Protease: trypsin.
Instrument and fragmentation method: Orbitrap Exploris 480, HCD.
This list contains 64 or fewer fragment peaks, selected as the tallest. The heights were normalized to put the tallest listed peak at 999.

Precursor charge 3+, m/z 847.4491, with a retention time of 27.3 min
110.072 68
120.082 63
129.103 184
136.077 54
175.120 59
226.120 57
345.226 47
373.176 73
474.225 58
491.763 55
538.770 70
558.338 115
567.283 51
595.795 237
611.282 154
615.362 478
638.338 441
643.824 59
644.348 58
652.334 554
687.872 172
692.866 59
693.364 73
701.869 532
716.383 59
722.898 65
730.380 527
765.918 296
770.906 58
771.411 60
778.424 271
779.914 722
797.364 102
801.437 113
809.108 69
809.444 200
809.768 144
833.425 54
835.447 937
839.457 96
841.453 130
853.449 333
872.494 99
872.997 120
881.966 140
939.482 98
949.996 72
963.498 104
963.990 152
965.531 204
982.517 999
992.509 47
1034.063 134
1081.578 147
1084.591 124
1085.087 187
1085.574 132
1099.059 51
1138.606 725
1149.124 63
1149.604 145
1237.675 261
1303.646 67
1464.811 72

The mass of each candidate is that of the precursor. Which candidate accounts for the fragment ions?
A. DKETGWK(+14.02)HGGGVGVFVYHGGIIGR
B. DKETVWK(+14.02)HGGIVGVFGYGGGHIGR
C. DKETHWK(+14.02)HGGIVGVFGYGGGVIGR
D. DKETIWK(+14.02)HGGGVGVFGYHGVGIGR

Pick C, DKETHWK(+14.02)HGGIVGVFGYGGGVIGR. Per candidate, the matched b and y ions number 7 for A, 7 for B, 32 for C and 9 for D.

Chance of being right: 90%
Ions assigned: 175.120 = y1; 345.226 = y3; 558.338 = y6; 615.362 = y7; 778.424 = y8; 835.447 = y9; 982.517 = y10; 491.763 = y10^2+; 1081.578 = y11; 1138.606 = y12; 1237.675 = y13; 1464.811 = y16; 801.437 = y17^2+; 872.494 = y18^2+; 965.531 = y19^2+; 1034.063 = y20^2+; 1084.591 = y21^2+; 809.108 = y23^3+; 373.176 = b3; 474.225 = b4; 611.282 = b5; 797.364 = b6; 939.482 = b7; 538.770 = b8^2+; 567.283 = b9^2+; 595.795 = b10^2+; 652.334 = b11^2+; 701.869 = b12^2+; 730.380 = b13^2+; 779.914 = b14^2+; 853.449 = b15^2+; 881.966 = b16^2+; 963.498 = b17^2+; 226.120 = b2-H2O; 643.824 = b11-NH3^2+; 692.866 = b12-H2O^2+; 770.906 = b14-H2O^2+; 841.453 = prec-H2O^3+; 110.072 = immonium H; 120.082 = immonium F; 136.077 = immonium Y; 693.364 = b12-H2O^2+ isotope; 771.411 = b14-H2O^2+ isotope; 872.997 = y18^2+ isotope; 1085.087 = y21^2+ isotope